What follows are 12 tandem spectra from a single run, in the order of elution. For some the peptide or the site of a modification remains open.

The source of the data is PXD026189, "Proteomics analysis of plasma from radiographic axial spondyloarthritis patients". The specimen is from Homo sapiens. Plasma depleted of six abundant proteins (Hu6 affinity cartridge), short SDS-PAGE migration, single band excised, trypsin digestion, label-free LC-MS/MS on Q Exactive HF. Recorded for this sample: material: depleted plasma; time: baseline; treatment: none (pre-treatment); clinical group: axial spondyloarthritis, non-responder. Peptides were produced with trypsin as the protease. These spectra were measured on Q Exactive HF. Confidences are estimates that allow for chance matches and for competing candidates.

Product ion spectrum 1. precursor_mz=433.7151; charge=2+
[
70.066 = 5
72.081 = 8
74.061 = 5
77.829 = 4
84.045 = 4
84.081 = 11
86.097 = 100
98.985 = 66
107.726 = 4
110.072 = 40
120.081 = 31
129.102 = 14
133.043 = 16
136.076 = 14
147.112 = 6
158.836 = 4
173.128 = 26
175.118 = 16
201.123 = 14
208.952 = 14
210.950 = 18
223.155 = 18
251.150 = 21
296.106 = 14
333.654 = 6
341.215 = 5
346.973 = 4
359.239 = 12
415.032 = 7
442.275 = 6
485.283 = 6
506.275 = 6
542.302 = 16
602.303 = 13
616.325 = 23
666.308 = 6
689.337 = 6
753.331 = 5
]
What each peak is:
| m/z | ion |
|---|---|
| 86.097 | imm. L/I |
| 133.043 | imm. C(cam) |
| 173.128 | a_2 |
| 175.118 | y_1 |
| 201.123 | b_2 |
| 333.654 | y_5²⁺ |
| 359.239 | y_3 |
| 442.275 | y_4-CH4SO |
| 506.275 | y_4 |
| 602.303 | y_5-CH4SO |
| 666.308 | y_5 |
| 689.337 | y_6-CH4SO |
| 753.331 | y_6 |
Plausible peptides:
  LSC[+57.0215]M[+15.9949]AIR (prob. 0.75)
  LSC[+57.0215]M[+15.9949]LAR (prob. 0.10)
  none of these (prob. 0.15)
Another sequence also explains some of the peaks.
Neutral mass: 865.416 Da

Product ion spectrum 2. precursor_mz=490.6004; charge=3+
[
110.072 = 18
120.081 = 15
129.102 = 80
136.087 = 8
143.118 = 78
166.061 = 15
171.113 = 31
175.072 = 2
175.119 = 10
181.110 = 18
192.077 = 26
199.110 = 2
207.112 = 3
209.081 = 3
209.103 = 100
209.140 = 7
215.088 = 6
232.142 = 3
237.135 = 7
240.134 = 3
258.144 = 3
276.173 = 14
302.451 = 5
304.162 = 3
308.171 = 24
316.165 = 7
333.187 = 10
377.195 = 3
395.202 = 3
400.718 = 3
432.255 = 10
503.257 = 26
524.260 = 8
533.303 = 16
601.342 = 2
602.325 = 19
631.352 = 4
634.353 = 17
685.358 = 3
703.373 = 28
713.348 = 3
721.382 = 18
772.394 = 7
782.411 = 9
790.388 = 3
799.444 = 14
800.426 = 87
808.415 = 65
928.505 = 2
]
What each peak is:
| m/z | ion |
|---|---|
| 110.072 | imm. H |
| 120.081 | imm. F |
| 143.118 | int VA-CO |
| 171.113 | int VA |
| 175.119 | y_1 |
| 181.110 | a_2 |
| 199.110 | int PT |
| 209.103 | b_2 |
| 209.140 | int HV-CO |
| 237.135 | int HV |
| 276.173 | int FK |
| 304.162 | y_2 |
| 308.171 | b_3 |
| 377.195 | b_4-H2O |
| 395.202 | b_4 |
| 400.718 | y_7²⁺ |
| 503.257 | y_4 |
| 524.260 | b_5-H2O |
| 602.325 | y_5 |
| 631.352 | y_11²⁺ |
| 685.358 | y_6-H2O |
| 703.373 | y_6 |
| 782.411 | y_7-H2O |
| 800.426 | y_7 |
Plausible peptides:
  AHVSFKPTVAQQ[+0.9840]R (prob. 0.90)
  AHVSFKPTVAQ[+0.9840]QR (prob. 0.05)
The fragments leave the site open.
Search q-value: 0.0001 | Species: Homo sapiens | Neutral mass: 1468.779 Da

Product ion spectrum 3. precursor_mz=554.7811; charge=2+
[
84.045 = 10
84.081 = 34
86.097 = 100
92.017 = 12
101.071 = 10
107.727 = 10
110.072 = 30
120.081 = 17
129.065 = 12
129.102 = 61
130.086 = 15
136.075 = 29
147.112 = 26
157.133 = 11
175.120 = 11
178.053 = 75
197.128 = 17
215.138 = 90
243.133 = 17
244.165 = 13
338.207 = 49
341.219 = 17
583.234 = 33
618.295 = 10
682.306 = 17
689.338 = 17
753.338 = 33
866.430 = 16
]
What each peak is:
| m/z | ion |
|---|---|
| 84.045 | imm. E-H2O |
| 84.081 | imm. K-NH3 |
| 86.097 | imm. L/I |
| 129.102 | y_1-H2O |
| 130.086 | y_1-NH3 |
| 147.112 | y_1 |
| 215.138 | a_2 |
| 243.133 | b_2 |
| 338.207 | b_3-H2O |
| 583.234 | y_5 |
| 682.306 | y_6 |
| 753.338 | y_7 |
| 866.430 | y_8 |
Plausible peptides:
  EILAVSM[+15.9949]SDK (prob. 0.99)
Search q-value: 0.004 | Species: Homo sapiens | Neutral mass: 1107.548 Da | Termini: one end was not made by the enzyme

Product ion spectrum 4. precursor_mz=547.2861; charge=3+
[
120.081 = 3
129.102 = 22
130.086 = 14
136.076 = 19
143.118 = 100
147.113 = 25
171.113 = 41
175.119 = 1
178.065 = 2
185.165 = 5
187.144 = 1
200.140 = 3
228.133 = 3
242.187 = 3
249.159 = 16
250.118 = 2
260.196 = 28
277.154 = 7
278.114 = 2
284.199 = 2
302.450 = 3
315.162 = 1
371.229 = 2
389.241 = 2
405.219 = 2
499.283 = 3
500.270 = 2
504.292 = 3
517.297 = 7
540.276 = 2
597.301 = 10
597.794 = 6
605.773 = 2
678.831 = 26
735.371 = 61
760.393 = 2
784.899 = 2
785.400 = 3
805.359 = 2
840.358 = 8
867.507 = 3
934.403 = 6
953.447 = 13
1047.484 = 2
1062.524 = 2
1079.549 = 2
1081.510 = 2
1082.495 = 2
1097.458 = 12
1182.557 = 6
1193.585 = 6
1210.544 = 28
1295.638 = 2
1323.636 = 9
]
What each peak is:
| m/z | ion |
|---|---|
| 129.102 | y_1-H2O |
| 130.086 | y_1-NH3 |
| 136.076 | imm. Y |
| 143.118 | a_2 |
| 147.113 | y_1 |
| 171.113 | b_2 |
| 242.187 | y_2-H2O |
| 249.159 | int LY-CO |
| 250.118 | int YN-CO |
| 260.196 | y_2 |
| 277.154 | int LY |
| 278.114 | int YN |
| 284.199 | b_3 |
| 371.229 | y_3-H2O |
| 389.241 | y_3 |
| 499.283 | y_4-H2O |
| 500.270 | y_4-NH3 |
| 517.297 | y_4 |
| 540.276 | y_8²⁺ |
| 597.301 | y_9²⁺ |
| 678.831 | y_10²⁺ |
| 735.371 | y_11²⁺ |
| 760.393 | y_6 |
| 784.899 | y_12²⁺ |
| 785.400 | y_12²⁺ iso1 |
| 1062.524 | y_8-NH3 |
| 1079.549 | y_8 |
| 1193.585 | y_9 |
Plausible peptides:
  AVLYNYRQN[+0.9840]QELK (prob. 0.65)
  AVLYNYRQ[+0.9840]NQELK (prob. 0.30)
The fragments leave the site open.
Species: Homo sapiens | Neutral mass: 1638.836 Da

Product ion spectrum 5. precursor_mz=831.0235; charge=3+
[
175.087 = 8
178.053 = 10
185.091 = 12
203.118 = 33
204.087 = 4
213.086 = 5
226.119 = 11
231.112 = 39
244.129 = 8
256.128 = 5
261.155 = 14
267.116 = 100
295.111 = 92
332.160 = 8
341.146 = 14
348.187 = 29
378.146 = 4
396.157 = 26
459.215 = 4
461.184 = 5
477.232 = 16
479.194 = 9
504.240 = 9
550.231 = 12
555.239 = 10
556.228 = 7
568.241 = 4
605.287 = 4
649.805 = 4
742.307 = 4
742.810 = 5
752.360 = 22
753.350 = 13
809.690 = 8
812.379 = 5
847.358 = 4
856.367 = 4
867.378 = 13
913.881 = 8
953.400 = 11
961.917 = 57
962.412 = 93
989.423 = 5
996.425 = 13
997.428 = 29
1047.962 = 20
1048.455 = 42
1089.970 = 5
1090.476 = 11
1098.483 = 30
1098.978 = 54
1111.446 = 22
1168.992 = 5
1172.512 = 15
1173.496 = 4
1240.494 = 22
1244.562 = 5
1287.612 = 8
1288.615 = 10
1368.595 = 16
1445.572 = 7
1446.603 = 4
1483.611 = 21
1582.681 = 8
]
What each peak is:
| m/z | ion |
|---|---|
| 185.091 | int PD-CO |
| 213.086 | int PD |
| 231.112 | b_2-CH4SO |
| 244.129 | y_2-NH3 |
| 261.155 | y_2 |
| 267.116 | a_2 |
| 295.111 | b_2 |
| 332.160 | b_3-CH4SO |
| 341.146 | int PDQ |
| 348.187 | y_3 |
| 378.146 | b_3-H2O |
| 396.157 | b_3 |
| 459.215 | y_4-H2O |
| 477.232 | y_4 |
| 479.194 | b_4-H2O |
| 504.240 | b_5-CH4SO |
| 550.231 | b_5-H2O |
| 555.239 | int PDQVD |
| 556.228 | y_9²⁺ |
| 568.241 | b_5 |
| 605.287 | y_5 |
| 742.307 | y_12²⁺ |
| 742.810 | y_12²⁺ iso1 |
| 752.360 | y_6 |
| 847.358 | y_14-NH3²⁺ |
| 867.378 | y_7 |
| 953.400 | y_16-NH3²⁺ |
| 961.917 | y_16²⁺ |
| 962.412 | y_16²⁺ iso1 |
| 989.423 | b_9-H2O |
| 996.425 | y_8 |
| 997.428 | y_17²⁺ |
| 1047.962 | y_18²⁺ |
| 1048.455 | y_18²⁺ iso1 |
| 1089.970 | y_19-NH3²⁺ |
| 1090.476 | y_19-NH3²⁺ iso1 |
| 1098.483 | y_19²⁺ |
| 1098.978 | y_19²⁺ iso1 |
| 1111.446 | y_9 |
| 1240.494 | y_10 |
| 1368.595 | y_11 |
| 1483.611 | y_12 |
| 1582.681 | y_13 |
Plausible peptides:
  M[+15.9949]FTTAPDQVDKEDEDFQESNK via the M+1 peak (prob. 0.55)
  M[+15.9949]FTTAPDQ[+0.9840]VDKEDEDFQESNK (prob. 0.35)
Deamidation and a 13C precursor both add about 1 Da.
Species: Homo sapiens | Neutral mass: 2490.049 Da (M+1 peak)

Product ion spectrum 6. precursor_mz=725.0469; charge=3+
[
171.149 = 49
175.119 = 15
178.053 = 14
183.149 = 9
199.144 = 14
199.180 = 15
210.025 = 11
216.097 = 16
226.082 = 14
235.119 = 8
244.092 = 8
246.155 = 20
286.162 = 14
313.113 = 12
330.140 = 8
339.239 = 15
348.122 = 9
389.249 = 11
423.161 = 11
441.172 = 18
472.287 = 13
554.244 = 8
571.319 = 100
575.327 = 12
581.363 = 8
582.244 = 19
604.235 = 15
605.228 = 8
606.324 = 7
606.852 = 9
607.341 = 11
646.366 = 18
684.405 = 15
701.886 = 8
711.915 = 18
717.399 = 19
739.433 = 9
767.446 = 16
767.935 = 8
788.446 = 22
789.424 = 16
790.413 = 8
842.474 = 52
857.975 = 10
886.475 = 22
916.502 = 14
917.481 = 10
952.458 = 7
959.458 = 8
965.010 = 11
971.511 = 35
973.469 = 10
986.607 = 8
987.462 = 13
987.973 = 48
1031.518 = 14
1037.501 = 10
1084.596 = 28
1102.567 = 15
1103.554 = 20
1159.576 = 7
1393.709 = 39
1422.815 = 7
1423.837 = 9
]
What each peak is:
| m/z | ion |
|---|---|
| 175.119 | y_1 |
| 216.097 | a_2 |
| 226.082 | b_2-H2O |
| 244.092 | b_2 |
| 246.155 | y_2 |
| 286.162 | y_5²⁺ |
| 313.113 | b_3-H2O |
| 330.140 | int NSQ |
| 339.239 | int PIK |
| 441.172 | b_4-H2O |
| 571.319 | y_5 |
| 581.363 | int PIKLQ[+0.9840] |
| 604.235 | b_5-H2O |
| 606.852 | y_11²⁺ |
| 684.405 | y_6 |
| 711.915 | y_13²⁺ |
| 767.446 | y_7-H2O |
| 842.474 | y_8 |
| 971.511 | y_9 |
| 1084.596 | y_10 |
| 1422.815 | y_13 |
Plausible peptides:
  ENSQYQPIKLQ[+0.9840]GTLPVEAR via the M+1 peak (prob. 0.80)
  ENSQYQ[+0.9840]PIKLQ[+0.9840]GTLPVEAR (prob. 0.10)
Deamidation and a 13C precursor both add about 1 Da.
Species: Homo sapiens | Neutral mass: 2172.119 Da (M+1 peak)

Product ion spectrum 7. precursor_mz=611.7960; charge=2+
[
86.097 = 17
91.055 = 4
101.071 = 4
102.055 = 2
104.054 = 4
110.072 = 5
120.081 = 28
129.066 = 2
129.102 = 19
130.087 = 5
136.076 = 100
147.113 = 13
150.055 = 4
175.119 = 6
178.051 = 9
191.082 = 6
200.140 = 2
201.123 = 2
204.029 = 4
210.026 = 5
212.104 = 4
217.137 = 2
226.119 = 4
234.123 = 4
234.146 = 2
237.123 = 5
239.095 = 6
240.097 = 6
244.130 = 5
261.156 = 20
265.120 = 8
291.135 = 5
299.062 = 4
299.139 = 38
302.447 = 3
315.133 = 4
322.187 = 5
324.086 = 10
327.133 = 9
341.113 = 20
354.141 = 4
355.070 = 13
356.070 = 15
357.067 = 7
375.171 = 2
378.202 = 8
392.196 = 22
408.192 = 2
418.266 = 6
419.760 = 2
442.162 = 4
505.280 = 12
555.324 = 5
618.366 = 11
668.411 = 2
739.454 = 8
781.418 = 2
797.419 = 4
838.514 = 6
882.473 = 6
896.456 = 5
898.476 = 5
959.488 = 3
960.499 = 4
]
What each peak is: nothing assigned
Plausible peptides: not identified
Neutral mass: 1221.577 Da

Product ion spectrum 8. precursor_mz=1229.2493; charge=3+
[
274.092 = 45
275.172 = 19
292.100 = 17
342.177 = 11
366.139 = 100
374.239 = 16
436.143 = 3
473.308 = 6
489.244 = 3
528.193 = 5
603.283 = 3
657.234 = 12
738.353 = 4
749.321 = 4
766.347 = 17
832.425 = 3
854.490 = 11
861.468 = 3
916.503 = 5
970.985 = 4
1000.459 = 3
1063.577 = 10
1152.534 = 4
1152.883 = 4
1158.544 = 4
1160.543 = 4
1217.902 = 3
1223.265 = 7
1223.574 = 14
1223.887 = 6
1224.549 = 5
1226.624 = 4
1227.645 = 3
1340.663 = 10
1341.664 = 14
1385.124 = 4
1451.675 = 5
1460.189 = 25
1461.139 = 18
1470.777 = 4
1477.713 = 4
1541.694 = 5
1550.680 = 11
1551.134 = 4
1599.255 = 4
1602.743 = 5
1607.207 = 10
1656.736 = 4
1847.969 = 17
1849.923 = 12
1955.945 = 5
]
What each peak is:
| m/z | ion |
|---|---|
| 275.172 | y_3 |
| 342.177 | b_3 |
| 374.239 | y_4 |
| 473.308 | y_5 |
| 489.244 | b_4 |
| 603.283 | b_5 |
| 738.353 | a_6 |
| 749.321 | b_6-NH3 |
| 766.347 | b_6 |
| 916.503 | y_10 |
| 1000.459 | b_8 |
| 1063.577 | y_11 |
| 1226.624 | y_12 |
| 1341.664 | y_13 |
| 1385.124 | b_23²⁺ |
| 1451.675 | y_27-NH3²⁺ |
| 1460.189 | y_27²⁺ |
| 1602.743 | b_14 |
Plausible peptides:
  NVQFNYPHTSVTDVTQNNFHN[+0.9840]YFGGSEIVVAGK via the M+1 peak (prob. 0.75)
  NVQFNYPHTSVTDVTQ[+0.9840]NNFHNYFGGSEIVVAGK via the M+1 peak (prob. 0.05)
  none of these (prob. 0.20)
Neutral mass: 3684.726 Da (M+1 peak)

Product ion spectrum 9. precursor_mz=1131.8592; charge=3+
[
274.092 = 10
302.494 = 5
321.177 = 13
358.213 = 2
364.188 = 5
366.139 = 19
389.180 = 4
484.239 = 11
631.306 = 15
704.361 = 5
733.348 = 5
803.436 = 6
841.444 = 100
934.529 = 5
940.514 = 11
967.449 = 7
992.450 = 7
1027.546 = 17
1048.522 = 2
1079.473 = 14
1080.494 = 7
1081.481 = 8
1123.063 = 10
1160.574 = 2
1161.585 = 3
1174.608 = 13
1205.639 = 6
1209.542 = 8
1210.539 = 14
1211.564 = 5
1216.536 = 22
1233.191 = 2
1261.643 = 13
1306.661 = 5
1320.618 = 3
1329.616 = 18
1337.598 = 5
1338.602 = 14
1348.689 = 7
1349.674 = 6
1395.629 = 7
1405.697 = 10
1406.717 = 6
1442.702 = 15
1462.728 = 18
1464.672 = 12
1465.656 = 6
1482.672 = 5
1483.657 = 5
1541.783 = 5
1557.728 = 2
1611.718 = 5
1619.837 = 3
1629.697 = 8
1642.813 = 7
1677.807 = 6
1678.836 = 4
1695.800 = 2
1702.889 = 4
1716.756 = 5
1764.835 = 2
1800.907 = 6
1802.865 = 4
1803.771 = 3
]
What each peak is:
| m/z | ion |
|---|---|
| 321.177 | y_3 |
| 358.213 | int PIF |
| 364.188 | y_6-NH3²⁺ |
| 484.239 | y_4 |
| 631.306 | y_5 |
| 841.444 | y_7 |
| 940.514 | y_8 |
| 967.449 | b_9 |
| 1027.546 | y_9 |
| 1081.481 | b_10 |
| 1174.608 | y_10 |
| 1210.539 | b_11 |
| 1261.643 | y_11 |
| 1338.602 | b_12 |
| 1348.689 | y_12 |
| 1395.629 | b_13 |
| 1405.697 | y_13 |
| 1462.728 | y_14 |
| 1482.672 | b_14 |
| 1611.718 | b_15-H2O |
| 1629.697 | b_15 |
| 1677.807 | y_16 |
| 1716.756 | b_16 |
| 1764.835 | y_17 |
| 1803.771 | b_17 |
Plausible peptides:
  DLTSLGHNENQ[+0.9840]QGSFSSQGGSSFSVPIFYSSK (prob. 0.40)
  DLTSLGHNENQQ[+0.9840]GSFSSQGGSSFSVPIFYSSK (prob. 0.40)
  DLTSLGHNENQQGSFSSQGGSSFSVPIFYSSK via the M+1 peak (prob. 0.10)
Species: Homo sapiens | Neutral mass: 3392.556 Da

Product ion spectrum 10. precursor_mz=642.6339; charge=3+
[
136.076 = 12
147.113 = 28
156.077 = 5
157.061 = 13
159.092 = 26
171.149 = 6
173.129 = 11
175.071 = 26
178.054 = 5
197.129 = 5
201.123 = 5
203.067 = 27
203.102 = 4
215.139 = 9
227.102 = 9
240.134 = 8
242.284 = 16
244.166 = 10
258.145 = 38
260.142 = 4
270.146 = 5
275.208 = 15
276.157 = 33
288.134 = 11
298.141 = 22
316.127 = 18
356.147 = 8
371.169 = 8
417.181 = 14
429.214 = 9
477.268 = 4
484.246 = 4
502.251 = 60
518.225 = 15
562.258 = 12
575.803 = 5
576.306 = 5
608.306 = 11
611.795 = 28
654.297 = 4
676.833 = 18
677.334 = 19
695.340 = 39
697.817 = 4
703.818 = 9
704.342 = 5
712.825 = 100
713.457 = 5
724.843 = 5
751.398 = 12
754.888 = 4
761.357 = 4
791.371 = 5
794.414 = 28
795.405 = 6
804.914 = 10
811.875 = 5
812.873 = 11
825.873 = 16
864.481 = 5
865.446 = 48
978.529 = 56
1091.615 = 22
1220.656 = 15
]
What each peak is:
| m/z | ion |
|---|---|
| 147.113 | y_1 |
| 175.071 | a_2 |
| 203.067 | b_2 |
| 203.102 | y_3²⁺ |
| 258.145 | y_2-H2O |
| 276.157 | y_2 |
| 356.147 | int PEE |
| 484.246 | y_4-H2O |
| 502.251 | y_4 |
| 654.297 | y_11²⁺ |
| 795.405 | b_8-H2O |
Plausible peptides:
  SDVGFLPPFPTLDPEEK and a calcium ion in place of two protons (+37.947 Da), position not fixed by the fragments (prob. 0.40)
  none of these (prob. 0.60)
Neutral mass: 1924.880 Da

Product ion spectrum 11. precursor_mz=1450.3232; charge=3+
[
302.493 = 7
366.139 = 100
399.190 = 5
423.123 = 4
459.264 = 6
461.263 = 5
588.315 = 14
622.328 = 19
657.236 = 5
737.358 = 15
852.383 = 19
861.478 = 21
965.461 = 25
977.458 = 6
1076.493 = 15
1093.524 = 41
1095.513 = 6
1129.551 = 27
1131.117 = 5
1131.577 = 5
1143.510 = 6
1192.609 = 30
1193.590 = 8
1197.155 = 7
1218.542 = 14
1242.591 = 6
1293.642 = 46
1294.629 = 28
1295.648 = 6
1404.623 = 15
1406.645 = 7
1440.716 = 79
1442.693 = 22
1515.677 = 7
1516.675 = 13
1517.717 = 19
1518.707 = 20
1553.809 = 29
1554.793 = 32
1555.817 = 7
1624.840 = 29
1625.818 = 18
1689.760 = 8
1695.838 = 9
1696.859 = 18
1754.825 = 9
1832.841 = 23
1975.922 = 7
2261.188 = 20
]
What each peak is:
| m/z | ion |
|---|---|
| 459.264 | y_4 |
| 622.328 | y_5 |
| 737.358 | y_6 |
| 852.383 | y_7 |
| 965.461 | y_8 |
| 1076.493 | y_9-NH3 |
| 1093.524 | y_9 |
| 1192.609 | y_10 |
| 1218.542 | b_10 |
| 1293.642 | y_11 |
| 1404.623 | b_11 |
| 1440.716 | y_12 |
| 1517.717 | b_12 |
| 1553.809 | y_13 |
| 1624.840 | y_14 |
| 1689.760 | b_14 |
| 1695.838 | y_15 |
Plausible peptides:
  NGNLQYDLHYWLGN[+0.9840]EC[+57.0215]SQDESGAAAIFTVQLDDYLNGR via the M+1 peak (prob. 0.85)
  none of these (prob. 0.15)
Neutral mass: 4347.948 Da (M+1 peak)

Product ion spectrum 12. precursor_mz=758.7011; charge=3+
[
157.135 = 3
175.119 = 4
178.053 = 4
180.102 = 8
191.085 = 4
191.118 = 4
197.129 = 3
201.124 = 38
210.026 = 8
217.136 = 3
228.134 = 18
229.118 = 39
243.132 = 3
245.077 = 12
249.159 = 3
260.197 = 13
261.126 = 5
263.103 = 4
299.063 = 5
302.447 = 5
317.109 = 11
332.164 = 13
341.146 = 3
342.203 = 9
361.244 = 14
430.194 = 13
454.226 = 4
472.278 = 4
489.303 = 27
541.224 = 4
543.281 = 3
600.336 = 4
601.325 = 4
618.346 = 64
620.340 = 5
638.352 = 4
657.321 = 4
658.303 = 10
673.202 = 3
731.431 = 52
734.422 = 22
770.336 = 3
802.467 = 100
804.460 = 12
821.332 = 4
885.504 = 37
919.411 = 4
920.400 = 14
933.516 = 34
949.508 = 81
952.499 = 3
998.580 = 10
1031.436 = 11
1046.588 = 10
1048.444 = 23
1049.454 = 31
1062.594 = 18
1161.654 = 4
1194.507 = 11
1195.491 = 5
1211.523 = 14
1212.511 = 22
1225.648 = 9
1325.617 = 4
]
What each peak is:
| m/z | ion |
|---|---|
| 201.124 | a_2 |
| 229.118 | b_2 |
| 243.132 | int Q[+0.9840]L |
| 245.077 | int DE |
| 260.197 | y_2 |
| 261.126 | int IM[+15.9949] |
| 263.103 | int DF |
| 317.109 | int SND |
| 332.164 | int IM[+15.9949]A |
| 342.203 | b_3 |
| 361.244 | y_3 |
| 430.194 | int LSND |
| 472.278 | y_4-NH3 |
| 489.303 | y_4 |
| 543.281 | b_5 |
| 600.336 | y_5-H2O |
| 601.325 | y_5-NH3 |
| 618.346 | y_5 |
| 658.303 | b_6 |
| 731.431 | y_6 |
| 802.467 | y_7 |
| 885.504 | y_8-CH4SO |
| 920.400 | b_8 |
| 949.508 | y_8 |
| 1031.436 | b_9-H2O |
| 1049.454 | b_9 |
| 1062.594 | y_9 |
| 1161.654 | y_10-CH4SO |
| 1194.507 | b_10-H2O |
| 1195.491 | b_10-NH3 |
| 1212.511 | b_10 |
| 1225.648 | y_10 |
Plausible peptides:
  VQ[+0.9840]LSNDFDEYIM[+15.9949]AIEQTIK (prob. 0.95)
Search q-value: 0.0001 | Species: Homo sapiens | Neutral mass: 2273.081 Da